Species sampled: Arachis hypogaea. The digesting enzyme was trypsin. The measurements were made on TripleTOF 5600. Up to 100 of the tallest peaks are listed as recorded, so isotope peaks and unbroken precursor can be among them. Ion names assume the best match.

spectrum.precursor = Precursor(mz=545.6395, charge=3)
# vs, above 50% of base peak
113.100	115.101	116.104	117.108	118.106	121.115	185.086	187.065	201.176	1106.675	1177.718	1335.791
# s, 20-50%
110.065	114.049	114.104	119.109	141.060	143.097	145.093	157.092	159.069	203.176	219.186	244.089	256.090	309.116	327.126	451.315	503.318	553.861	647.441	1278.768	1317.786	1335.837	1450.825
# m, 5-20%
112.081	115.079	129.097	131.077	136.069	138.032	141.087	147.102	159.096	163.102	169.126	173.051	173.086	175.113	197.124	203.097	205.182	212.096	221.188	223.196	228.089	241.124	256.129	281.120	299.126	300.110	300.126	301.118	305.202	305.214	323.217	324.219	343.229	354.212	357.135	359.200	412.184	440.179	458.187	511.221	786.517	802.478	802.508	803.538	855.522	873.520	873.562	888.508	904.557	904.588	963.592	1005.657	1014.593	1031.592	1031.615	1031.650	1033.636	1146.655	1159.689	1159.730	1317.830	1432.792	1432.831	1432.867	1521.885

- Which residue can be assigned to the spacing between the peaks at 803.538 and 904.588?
  Measured gap 101.050 versus residue mass 101.048: a match to threonine (T).

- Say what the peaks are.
  tag reporter 114.104, tag reporter 115.101, tag reporter 116.104, tag reporter 117.108, tag reporter 118.106, tag reporter 119.109, tag reporter 121.115, whole tag 305.214, b4 357.135, int(TTR) 359.200, b5-H2O 440.179, y1 451.315, b5 458.187, y6++ 503.318, b6-H2O 511.221, y3 647.441, y4-NH3 786.517, y4 803.538, y5 904.588, y7 1106.675, y8-H2O 1159.730, y8 1177.718, y9 1278.768, y10-H2O 1317.786, y10 1335.791, y11-H2O 1432.792, y11 1450.825

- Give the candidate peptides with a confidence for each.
  [Acetyl]-AADGTATTTRPVK[iTRAQ8plex]
Match probability: 99%
Close rivals: n/a

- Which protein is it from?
  Cupin type-2 domain-containing protein (Ahy_A06g027487, A0A445CNY5), residues 2 to 14.

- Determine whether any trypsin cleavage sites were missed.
  Zero missed sites.

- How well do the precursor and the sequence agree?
  Computed m/z 545.6387, giving +1.5 ppm error.